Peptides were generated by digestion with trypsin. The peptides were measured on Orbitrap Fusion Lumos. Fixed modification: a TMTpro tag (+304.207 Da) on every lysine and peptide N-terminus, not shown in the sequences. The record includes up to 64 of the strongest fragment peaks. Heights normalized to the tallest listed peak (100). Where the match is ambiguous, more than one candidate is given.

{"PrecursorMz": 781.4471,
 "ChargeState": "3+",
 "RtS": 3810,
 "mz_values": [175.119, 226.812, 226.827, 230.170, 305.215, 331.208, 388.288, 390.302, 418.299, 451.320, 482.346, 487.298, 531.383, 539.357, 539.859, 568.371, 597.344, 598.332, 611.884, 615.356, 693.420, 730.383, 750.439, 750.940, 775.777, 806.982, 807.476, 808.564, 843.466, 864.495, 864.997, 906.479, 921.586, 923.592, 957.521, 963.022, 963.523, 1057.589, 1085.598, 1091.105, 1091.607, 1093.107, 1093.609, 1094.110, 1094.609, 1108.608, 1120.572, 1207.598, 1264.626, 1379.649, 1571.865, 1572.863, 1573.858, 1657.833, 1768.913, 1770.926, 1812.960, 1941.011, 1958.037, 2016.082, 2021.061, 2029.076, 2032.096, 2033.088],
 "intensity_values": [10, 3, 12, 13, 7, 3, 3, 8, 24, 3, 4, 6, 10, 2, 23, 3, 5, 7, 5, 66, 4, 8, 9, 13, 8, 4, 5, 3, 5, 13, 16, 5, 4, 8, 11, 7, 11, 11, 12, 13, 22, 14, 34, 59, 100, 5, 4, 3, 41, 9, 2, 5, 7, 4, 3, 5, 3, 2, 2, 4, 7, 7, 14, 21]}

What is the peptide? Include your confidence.
IIKDGSYNIDQGVGVR (prob. 99%)

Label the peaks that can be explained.
175.119: y1+; 305.215: tag ion; 331.208: y3+; 390.302: a1+; 418.299: b1+; 482.346: b3++; 487.298: y5+; 531.383: b2+; 539.859: b4++; 568.371: b5++; 598.332: y6-NH3+; 611.884: b6++; 615.356: y6+; 693.420: b7++; 730.383: y7+; 750.439: b8++; 750.940: b8++ M+1; 775.777: precursor-NH3+++; 806.982: b9++; 843.466: y8+; 864.495: b10++; 864.997: b10++ M+1; 906.479: y14++; 963.022: y15++; 963.523: y15++ M+1; 1120.572: y10+; 1207.598: y11+; 1264.626: y12+; 1379.649: y13+

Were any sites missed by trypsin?
Missed sites: 1, after K3.

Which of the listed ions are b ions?
b1, b2, b3, b4, b5, b6, b7, b8, b9 and b10.